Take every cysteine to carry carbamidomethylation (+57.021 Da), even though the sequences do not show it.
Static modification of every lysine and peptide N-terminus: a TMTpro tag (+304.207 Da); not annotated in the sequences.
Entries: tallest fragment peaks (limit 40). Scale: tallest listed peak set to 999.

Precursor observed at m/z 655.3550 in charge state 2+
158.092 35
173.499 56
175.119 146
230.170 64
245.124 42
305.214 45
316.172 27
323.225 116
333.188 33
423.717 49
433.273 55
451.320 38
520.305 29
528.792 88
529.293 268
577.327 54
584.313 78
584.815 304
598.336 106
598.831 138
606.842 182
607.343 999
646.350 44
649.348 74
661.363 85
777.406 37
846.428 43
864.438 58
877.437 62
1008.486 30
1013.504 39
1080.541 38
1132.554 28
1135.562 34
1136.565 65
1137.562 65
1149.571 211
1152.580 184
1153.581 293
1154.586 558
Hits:
#1 QSEQSIASR	firm, 99%
Elemental formula: C47[13C]7H93N15[15N]2O20
Monoisotopic mass: 1308.6958 Da
Error: -0.3 ppm
Backbone bonds with an ion: 7 of 8
Organism: Rattus norvegicus
Observed mass: 1308.695 Da
Identified fragments:
158.092 35 y1-NH3
173.499 56 ?
175.119 146 y1
230.170 64 ?
245.124 42 y2-NH3
305.214 45 intact tag
316.172 27 ?
323.225 116 ?
333.188 33 y3
423.717 49 ?
433.273 55 b1
451.320 38 ?
520.305 29 b2
528.792 88 ?
529.293 268 ?
577.327 54 ?
584.313 78 ?
584.815 304 ?
598.336 106 ?
598.831 138 ?
606.842 182 ?
607.343 999 ?
646.350 44 parent-H2O^2+
649.348 74 b3
661.363 85 y6
777.406 37 b4
846.428 43 b5-H2O
864.438 58 b5
877.437 62 y8
1008.486 30 ?
1013.504 39 ?
1080.541 38 ?
1132.554 28 ?
1135.562 34 ?
1136.565 65 ?
1137.562 65 ?
1149.571 211 ?
1152.580 184 ?
1153.581 293 ?
1154.586 558 ?

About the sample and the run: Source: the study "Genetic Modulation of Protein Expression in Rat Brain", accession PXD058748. The sample originates from Rattus norvegicus. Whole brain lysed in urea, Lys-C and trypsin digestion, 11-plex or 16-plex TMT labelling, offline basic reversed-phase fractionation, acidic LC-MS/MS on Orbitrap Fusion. Digest: trypsin. The fragmentation method was HCD, and the measurements were made on Orbitrap Fusion.